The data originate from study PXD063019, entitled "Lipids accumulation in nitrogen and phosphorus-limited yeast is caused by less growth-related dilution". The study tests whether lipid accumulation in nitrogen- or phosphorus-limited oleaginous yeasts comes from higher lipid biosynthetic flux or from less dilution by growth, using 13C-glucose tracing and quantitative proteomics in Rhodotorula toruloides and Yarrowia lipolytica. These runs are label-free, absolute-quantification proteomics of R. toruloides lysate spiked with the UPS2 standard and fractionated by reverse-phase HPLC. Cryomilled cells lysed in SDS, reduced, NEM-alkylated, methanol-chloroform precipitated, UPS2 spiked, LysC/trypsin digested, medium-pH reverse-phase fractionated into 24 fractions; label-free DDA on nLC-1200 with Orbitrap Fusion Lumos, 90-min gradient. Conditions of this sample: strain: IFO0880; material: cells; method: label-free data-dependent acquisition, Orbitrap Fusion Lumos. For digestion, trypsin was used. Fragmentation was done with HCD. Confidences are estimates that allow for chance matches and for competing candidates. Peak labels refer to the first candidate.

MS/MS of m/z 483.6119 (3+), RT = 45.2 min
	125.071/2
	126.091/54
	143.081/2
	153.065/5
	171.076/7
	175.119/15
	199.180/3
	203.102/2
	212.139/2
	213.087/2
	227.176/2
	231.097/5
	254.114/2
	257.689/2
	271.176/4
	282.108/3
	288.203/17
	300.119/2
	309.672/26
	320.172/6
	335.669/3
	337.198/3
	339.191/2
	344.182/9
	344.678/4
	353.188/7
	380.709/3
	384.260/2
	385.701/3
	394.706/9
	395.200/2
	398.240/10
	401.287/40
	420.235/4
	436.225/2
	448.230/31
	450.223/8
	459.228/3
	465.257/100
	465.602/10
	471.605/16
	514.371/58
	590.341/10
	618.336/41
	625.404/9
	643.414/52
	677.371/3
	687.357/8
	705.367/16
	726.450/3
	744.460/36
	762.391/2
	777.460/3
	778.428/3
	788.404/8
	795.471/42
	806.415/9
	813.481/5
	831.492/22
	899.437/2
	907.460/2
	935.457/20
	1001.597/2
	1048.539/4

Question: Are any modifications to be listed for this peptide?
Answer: Yep: acetylation on K4.

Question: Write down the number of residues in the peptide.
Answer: It contains 11 residues.

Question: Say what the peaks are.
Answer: 126.091: immonium K(ac)-NH3, 175.119: y1, 199.180: internal LL-CO, 203.102: internal TE-CO, 213.087: internal TE-H2O, 227.176: internal LL, 231.097: internal TE, 257.689: y4++, 271.176: y2-NH3, 288.203: y2, 309.672: b4++, 320.172: b2, 344.182: b5-H2O++, 344.678: b5-NH3++, 353.188: b5++, 384.260: y3-NH3, 394.706: b6-H2O++, 395.200: b6-NH3++, 401.287: y3, 420.235: a3, 448.230: b3, 459.228: b7-H2O++, 514.371: y4, 590.341: a4, 618.336: b4, 625.404: y5-H2O, 643.414: y5, 677.371: a5, 687.357: b5-H2O, 705.367: b5, 726.450: y6-H2O, 744.460: y6, 788.404: b6-H2O, 806.415: b6, 813.481: y7-H2O, 831.492: y7, 907.460: a7, 935.457: b7, 1001.597: y8, 1048.539: b8

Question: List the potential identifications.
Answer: RYQK(ac)STELLIR (confidence 90%)

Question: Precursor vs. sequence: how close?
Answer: m/z (calc) = 483.6122; error = -0.6 ppm.